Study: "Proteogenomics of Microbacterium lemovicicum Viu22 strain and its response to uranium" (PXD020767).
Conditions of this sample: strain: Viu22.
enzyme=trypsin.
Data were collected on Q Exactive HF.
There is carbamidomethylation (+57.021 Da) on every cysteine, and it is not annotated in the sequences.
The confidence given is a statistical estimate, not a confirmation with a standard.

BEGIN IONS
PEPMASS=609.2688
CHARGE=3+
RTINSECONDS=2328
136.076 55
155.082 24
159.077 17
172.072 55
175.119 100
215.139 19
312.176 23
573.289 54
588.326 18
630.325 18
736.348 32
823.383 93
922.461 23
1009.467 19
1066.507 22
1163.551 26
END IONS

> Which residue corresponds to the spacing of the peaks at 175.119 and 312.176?
Delta = 137.057; match: histidine (H) (residue mass 137.059).

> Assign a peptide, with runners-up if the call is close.
NGGTM(ox)ADPGSVSYNFHR (prob. 0.99)

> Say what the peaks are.
Imm-Y: 136.076
PG internal: 155.082
GT internal: 159.077
b2: 172.072
y1: 175.119
y2: 312.176
y4: 573.289
y5: 736.348
y6: 823.383
y7: 922.461
y8: 1009.467
y9: 1066.507
y10: 1163.551